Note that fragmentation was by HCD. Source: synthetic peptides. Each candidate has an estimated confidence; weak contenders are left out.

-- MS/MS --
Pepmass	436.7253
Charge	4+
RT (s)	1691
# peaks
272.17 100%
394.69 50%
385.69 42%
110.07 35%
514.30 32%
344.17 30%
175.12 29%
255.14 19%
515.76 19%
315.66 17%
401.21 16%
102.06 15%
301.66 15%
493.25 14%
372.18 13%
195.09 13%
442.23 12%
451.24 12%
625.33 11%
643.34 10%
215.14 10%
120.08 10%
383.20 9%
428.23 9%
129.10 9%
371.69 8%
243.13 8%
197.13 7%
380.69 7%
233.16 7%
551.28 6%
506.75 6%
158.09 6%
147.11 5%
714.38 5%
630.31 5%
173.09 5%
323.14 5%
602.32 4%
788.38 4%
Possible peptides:
1) HGQLGHGTLEAELEPR: 0.99
Modifications: none
Elemental formula: C74H118N24O25
Error: +1.2 ppm
Cleavages seen: 13 of 15
Precursor neutral mass: 1742.872 Da
Residues the ladder does not order: H1-G2, L4-G5
Ion assignments:
102.06,Imm-E
110.07,Imm-H
158.09,y1-17
175.12,y1
195.09,b2
197.13,int TL-18
215.14,int TL
243.13,int LE
255.14,y2-17
272.17,y2
315.66,b6^2+
323.14,b3
344.17,b7^2+
383.20,y3-18
385.69,b8-18^2+
394.69,b8^2+
401.21,y3
442.23,b9-18^2+
451.24,b9^2+
493.25,b5
506.75,b10-18^2+
514.30,y4
515.76,b10^2+
551.28,b11^2+
625.33,y5-18
630.31,b6
643.34,y5
714.38,y6
788.38,b8